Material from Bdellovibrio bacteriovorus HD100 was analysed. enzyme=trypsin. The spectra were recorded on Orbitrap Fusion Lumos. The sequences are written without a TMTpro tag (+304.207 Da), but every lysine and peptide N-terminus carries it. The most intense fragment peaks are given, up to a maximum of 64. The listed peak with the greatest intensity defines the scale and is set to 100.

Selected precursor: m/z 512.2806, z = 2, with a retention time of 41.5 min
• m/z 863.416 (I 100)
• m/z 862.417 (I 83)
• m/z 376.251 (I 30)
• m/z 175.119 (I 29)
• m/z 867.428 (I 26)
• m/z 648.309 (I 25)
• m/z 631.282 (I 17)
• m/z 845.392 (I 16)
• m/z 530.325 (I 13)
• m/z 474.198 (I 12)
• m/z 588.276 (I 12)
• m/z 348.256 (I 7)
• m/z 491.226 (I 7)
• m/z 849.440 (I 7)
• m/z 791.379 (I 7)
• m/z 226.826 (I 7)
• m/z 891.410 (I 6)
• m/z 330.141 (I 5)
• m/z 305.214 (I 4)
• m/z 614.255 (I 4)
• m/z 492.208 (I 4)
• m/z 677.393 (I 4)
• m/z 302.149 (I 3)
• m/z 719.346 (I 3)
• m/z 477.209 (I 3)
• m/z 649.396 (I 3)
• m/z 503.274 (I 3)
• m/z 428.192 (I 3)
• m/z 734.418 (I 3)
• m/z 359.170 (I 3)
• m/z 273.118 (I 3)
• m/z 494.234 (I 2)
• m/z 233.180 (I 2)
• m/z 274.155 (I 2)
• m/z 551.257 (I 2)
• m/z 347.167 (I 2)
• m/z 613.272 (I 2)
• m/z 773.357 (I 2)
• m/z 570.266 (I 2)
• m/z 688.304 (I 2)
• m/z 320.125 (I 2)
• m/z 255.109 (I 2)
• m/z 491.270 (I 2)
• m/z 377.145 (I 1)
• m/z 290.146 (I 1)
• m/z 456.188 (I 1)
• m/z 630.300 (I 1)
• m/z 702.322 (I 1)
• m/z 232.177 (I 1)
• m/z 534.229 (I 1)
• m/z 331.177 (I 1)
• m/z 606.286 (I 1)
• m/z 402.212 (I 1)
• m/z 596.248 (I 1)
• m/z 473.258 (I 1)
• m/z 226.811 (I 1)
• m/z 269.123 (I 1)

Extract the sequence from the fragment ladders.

The precursor appears at m/z 512.2806 with charge 2+; its neutral mass is 1022.547 Da.

y ions read from the C-terminal end; the starting point is water plus a proton (19.018):
y1 175.119: +156.101 = R
y2 290.146: +115.027 = D
y3 347.167: +57.021 = G
y4 494.234: +147.067 = F
y5 551.257: +57.023 = G
y6 648.309: +97.052 = P
Delta (MH+ - last y): 375.24 = A with the terminal +304.21

Reading the b ions from the N-terminus, with a proton (1.007) as the start:
b1 376.251: +375.244 = A with the terminal +304.21
b3 530.325: +154.074 = a gap consistent with G + P
b4 677.393: +147.068 = F
b5 734.418: +57.025 = G
b6 849.440: +115.022 = D
The last b ion falls 156.10 short of MH+ minus water, which corresponds to R

We match the spectrum to APGFGDR, calculated mass 1022.547 Da.

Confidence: 99%
What each peak is: b1 = 376.25, y1 = 175.12, y6 = 648.31, y6-NH3 = 631.28, b3 = 530.33, PGFGD internal = 474.20, a1 = 348.26, b6 = 849.44, y3-NH3 = 330.14, cleaved tag = 305.21, b4 = 677.39, PGF internal = 302.15, y4-NH3 = 477.21, a4 = 649.40, parent-H2O++ = 503.27, b5 = 734.42, PGFG internal = 359.17, y2-NH3 = 273.12, y4 = 494.23, y5 = 551.26, y3 = 347.17, FGD internal = 320.13, GFGD internal = 377.15, y2 = 290.15, y6-H2O = 630.30, y5-NH3 = 534.23